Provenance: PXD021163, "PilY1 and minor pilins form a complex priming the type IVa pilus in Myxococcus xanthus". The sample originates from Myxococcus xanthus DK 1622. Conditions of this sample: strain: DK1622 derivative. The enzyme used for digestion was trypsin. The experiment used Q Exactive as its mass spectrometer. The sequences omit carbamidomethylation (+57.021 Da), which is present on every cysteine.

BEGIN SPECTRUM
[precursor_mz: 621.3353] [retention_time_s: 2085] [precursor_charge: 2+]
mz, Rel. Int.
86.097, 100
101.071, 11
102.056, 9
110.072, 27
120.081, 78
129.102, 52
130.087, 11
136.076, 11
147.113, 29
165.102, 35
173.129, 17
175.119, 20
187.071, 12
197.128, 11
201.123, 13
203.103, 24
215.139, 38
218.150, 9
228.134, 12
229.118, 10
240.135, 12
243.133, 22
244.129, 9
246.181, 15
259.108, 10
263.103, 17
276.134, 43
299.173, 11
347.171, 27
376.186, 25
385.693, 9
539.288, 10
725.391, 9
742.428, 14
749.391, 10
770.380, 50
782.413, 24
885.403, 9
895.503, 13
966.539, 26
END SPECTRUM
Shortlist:
  FQALGHELQAK, high, 99%
Chemical formula: C56H88N16O16
Error: -0.3 ppm
Cleavages seen: 6 of 10
Source protein: Non-ribosomal peptide synthase (MXAN_4598, Q1D3K7)
Taxon: Myxococcus xanthus
Neutral mass: 1240.656 Da
Annotated peaks: 147.113 is y1+ +K; 218.150 is y2+ +A; 725.391 is y6+; 782.413 is y7+ +G; 895.503 is y8+ +L; 966.539 is y9+ +A; 276.134 is b2+ +FQ; 347.171 is b3+ +A; 129.102 is y1-H2O+; 130.087 is y1-NH3+; 201.123 is y2-NH3+; 259.108 is b2-NH3+; 215.139 is int EL-CO; 243.133 is int EL; 86.097 is imm L/I; 101.071 is imm Q; 102.056 is imm E; 110.072 is imm H; 120.081 is imm F